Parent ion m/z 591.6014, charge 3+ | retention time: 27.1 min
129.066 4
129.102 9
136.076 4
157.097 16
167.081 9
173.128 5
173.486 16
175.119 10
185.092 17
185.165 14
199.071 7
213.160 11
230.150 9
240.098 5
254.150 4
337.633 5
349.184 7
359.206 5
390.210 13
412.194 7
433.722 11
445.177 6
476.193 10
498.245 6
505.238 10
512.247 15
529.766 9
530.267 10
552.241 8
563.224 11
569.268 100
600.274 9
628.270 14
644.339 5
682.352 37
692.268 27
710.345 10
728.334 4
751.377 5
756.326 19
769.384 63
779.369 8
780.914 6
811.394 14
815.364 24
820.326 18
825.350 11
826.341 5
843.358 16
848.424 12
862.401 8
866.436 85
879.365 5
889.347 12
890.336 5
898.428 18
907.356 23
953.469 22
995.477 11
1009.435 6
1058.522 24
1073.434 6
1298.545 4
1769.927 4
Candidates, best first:
- GRM[Oxidation]DSEQSPSIGYSSR [0.99]
Modifications: oxidation on M3 | Elemental formula: C70H113N23O29S | Monoisotopic mass: 1771.7795 Da | Precursor mass error: +1.6 ppm | Intensity explained: 66% | Bonds covered: 12 of 15 | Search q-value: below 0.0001 | Source protein: Endoribonuclease Dicer (DICER1, Q9UPY3) | Taxon: Homo sapiens | Order taken from the database: G1-D4
Labelled peaks: {"y1": 175.119, "y3": 349.184, "y4": 512.247, "y5": 569.268, "y6": 682.352, "y7": 769.384, "y8": 866.436, "y8++": 433.722, "y9": 953.469, "b4": 476.193, "b5": 563.224, "b6": 692.268, "b7": 820.326, "b8": 907.356, "b14++": 756.326, "y5-NH3": 552.241, "y7-H2O": 751.377, "y8-H2O": 848.424, "b4-CH4SO": 412.194, "b6-CH4SO": 628.270, "b6-H2O++": 337.633, "b8-CH4SO": 843.358, "b8-H2O": 889.347, "b8-NH3": 890.336, "b8-H2O++": 445.177, "b10-H2O": 1073.434, "a8": 879.365, "internal-SP-CO": 157.097, "internal-SP-H2O": 167.081, "internal-SP": 185.092, "imm. Y": 136.076}

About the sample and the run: Biological source: Homo sapiens. The study asks how the antiviral kinase PKR changes host glucose metabolism, and proposes that it phosphorylates and inhibits ribose 5-phosphate isomerase A (RPIA). In this proteomics part, split-Venus-tagged RPIA was co-expressed in PKR-suppressed HEK293 cells with either wild-type PKR or kinase-dead PKR (K296R). Complexes were captured by GFP-Trap to map phosphorylated residues. Experimental condition: strain: HEK293 (PKR suppressed); material: cells; time: 48 h after transfection; extract: GFP-Trap pull-down, tryptic digest. The digesting enzyme was trypsin. Mass spectrometer used: Orbitrap Fusion.